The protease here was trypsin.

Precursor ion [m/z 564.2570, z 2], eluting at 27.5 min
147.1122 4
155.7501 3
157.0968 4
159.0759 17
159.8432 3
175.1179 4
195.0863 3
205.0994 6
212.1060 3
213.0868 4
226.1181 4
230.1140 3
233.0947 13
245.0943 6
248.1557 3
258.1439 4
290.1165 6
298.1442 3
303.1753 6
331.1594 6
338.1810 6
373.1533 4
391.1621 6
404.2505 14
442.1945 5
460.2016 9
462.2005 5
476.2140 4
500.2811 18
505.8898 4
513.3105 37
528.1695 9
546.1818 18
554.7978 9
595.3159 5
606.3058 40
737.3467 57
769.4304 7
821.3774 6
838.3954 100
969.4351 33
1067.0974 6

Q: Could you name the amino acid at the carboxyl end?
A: Lysine, written K.

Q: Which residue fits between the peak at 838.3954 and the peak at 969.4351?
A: The gap amounts to 131.0397; the matching residue is methionine (M) at residue mass 131.0405.

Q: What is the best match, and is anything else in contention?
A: SAMTMSDKEK, confident, 99%

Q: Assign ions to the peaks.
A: [(838.3954, "y7"), (737.3467, "y6"), (606.3058, "y5"), (969.4351, "y8"), (159.0759, "b2"), (404.2505, "y3"), (233.0947, "int(MT)"), (460.2016, "int(SDKE)"), (205.0994, "int(MT-CO)"), (391.1621, "b4"), (331.1594, "int(SDK)"), (290.1165, "b3"), (462.2005, "int(MSDK)"), (373.1533, "b4-H2O"), (147.1122, "y1"), (476.2140, "y8-H2O²⁺"), (258.1439, "y2-H2O")]

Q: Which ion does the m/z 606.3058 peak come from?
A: You are looking at y5 at m/z 606.3058, which corresponds to the last 5 residues (SDKEK), charge 1+.

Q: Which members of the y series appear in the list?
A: y1, y3, y5, y6, y7 and y8.

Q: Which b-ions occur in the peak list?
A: b2, b3 and b4.